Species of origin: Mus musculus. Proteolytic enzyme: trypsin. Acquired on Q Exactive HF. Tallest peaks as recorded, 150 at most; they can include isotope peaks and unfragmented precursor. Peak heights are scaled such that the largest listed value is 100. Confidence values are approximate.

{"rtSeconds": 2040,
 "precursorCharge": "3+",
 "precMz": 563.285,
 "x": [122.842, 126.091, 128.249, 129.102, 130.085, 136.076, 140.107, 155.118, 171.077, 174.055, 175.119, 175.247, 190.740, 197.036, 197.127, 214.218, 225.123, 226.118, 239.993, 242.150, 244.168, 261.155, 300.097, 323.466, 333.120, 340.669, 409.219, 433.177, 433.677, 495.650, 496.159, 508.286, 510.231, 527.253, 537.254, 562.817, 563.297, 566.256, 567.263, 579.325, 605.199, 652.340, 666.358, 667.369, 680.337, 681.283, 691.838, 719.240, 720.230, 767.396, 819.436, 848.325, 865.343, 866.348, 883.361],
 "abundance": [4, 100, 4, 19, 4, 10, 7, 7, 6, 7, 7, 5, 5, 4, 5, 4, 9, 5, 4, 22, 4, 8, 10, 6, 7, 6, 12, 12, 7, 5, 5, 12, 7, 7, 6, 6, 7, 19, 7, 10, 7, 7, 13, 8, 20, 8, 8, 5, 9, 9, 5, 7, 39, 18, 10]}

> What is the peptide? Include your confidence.
  VAHSDK[+42.0106]PGSTSAVSFR (confidence 0.99)

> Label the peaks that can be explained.
126.091: imm K(ac)-NH3 | 175.119: y(1) | 340.669: b(6)^2 | 409.219: y(3) | 508.286: y(4) | 510.231: b(5) | 579.325: y(5) | 652.340: a(6) | 666.358: y(6) | 680.337: b(6) | 767.396: y(7)

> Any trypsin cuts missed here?
No site was missed.

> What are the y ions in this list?
y1, y3, y4, y5, y6 and y7.